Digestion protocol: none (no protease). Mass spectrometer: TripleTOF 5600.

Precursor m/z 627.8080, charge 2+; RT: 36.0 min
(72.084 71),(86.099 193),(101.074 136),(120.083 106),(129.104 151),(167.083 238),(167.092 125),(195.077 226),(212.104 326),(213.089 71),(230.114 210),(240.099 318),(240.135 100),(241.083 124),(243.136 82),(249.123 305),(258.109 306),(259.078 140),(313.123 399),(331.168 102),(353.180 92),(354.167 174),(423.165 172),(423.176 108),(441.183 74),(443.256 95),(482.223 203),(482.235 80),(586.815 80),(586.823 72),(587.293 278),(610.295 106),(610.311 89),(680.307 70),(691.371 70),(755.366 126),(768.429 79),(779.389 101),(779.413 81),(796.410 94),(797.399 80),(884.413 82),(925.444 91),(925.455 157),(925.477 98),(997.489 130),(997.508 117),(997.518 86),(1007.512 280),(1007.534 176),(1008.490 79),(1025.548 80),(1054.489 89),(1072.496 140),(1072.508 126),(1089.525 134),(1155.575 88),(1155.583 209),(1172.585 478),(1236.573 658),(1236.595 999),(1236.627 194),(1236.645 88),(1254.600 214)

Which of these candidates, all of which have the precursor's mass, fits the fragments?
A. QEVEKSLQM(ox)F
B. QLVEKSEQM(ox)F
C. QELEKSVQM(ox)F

The peptide is QELEKSVQM(ox)F (C). The matched b and y ions number 5 for A, 3 for B and 7 for C.

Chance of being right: 99%
Labelled peaks: 86.099 (imm L/I); 120.083 (imm F); 230.114 (a2); 240.099 (b2-H2O); 241.083 (b2-NH3); 249.123 (y2-CH4SO); 258.109 (b2); 313.123 (y2); 353.180 (b3-H2O); 354.167 (b3-NH3); 441.183 (y3); 482.223 (b4-H2O); 610.311 (b5-H2O); 755.366 (y6); 796.410 (b7-H2O); 797.399 (b7-NH3); 884.413 (y7); 925.455 (b8-NH3); 997.508 (y8); 1072.496 (b9-NH3); 1089.525 (b9); 1254.600 (prec)